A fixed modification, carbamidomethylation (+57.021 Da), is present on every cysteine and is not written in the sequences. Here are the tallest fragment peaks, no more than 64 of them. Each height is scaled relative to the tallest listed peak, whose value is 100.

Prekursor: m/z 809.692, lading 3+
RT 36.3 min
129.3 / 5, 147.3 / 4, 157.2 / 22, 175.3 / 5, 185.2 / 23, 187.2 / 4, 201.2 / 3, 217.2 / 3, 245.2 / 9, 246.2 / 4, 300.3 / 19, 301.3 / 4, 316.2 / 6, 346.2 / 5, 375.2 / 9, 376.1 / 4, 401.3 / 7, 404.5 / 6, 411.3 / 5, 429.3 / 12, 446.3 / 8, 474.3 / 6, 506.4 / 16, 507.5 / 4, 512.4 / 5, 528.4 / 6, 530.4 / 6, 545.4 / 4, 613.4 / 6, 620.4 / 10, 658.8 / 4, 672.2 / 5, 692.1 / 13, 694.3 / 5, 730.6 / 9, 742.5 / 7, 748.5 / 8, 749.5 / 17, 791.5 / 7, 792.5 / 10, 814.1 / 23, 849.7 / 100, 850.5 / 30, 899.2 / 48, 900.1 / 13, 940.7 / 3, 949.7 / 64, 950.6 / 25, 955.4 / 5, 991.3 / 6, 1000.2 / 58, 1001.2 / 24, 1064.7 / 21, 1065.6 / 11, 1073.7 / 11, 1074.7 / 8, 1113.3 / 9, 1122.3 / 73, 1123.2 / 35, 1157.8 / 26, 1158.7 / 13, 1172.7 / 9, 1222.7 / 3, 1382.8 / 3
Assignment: LADETTVAEDCSEEEKNPSFR
Probability: 99%
Formula: C99H155N27O42S
Share of listed intensity explained: 64%
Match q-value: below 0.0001
Observed mass: 2426.054 Da
Ion assignments:
129.3 / 5 [?], 147.3 / 4 [?], 157.2 / 22 [y1-18 or a2], 175.3 / 5 [y1], 185.2 / 23 [b2], 187.2 / 4 [?], 201.2 / 3 [?], 217.2 / 3 [?], 245.2 / 9 [?], 246.2 / 4 [?], 300.3 / 19 [b3], 301.3 / 4 [?], 316.2 / 6 [?], 346.2 / 5 [?], 375.2 / 9 [?], 376.1 / 4 [?], 401.3 / 7 [?], 404.5 / 6 [?], 411.3 / 5 [b4-18], 429.3 / 12 [b4], 446.3 / 8 [?], 474.3 / 6 [?], 506.4 / 16 [y4], 507.5 / 4 [y4 isotope], 512.4 / 5 [b5-18], 528.4 / 6 [?], 530.4 / 6 [b5], 545.4 / 4 [?], 613.4 / 6 [b6-18], 620.4 / 10 [y5], 658.8 / 4 [?], 672.2 / 5 [?], 692.1 / 13 [y11^2+], 694.3 / 5 [?], 730.6 / 9 [b7], 742.5 / 7 [?], 748.5 / 8 [y6], 749.5 / 17 [y12^2+], 791.5 / 7 [?], 792.5 / 10 [?], 814.1 / 23 [y13^2+], 849.7 / 100 [y14^2+], 850.5 / 30 [?], 899.2 / 48 [y15^2+], 900.1 / 13 [?], 940.7 / 3 [?], 949.7 / 64 [y16^2+], 950.6 / 25 [?], 955.4 / 5 [?], 991.3 / 6 [?], 1000.2 / 58 [y17^2+], 1001.2 / 24 [?], 1064.7 / 21 [y18^2+], 1065.6 / 11 [?], 1073.7 / 11 [?], 1074.7 / 8 [?], 1113.3 / 9 [?], 1122.3 / 73 [y19^2+], 1123.2 / 35 [?], 1157.8 / 26 [y20^2+], 1158.7 / 13 [?], 1172.7 / 9 [?], 1222.7 / 3 [y10], 1382.8 / 3 [y11]

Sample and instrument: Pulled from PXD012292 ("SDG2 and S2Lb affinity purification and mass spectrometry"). Source species: Arabidopsis thaliana. Sample conditions: material: seedlings; time: 10 days old. Proteins were proteolysed with trypsin. Source instrument: Orbitrap Fusion. The fragment scans are low resolution (about ±0.5 m/z).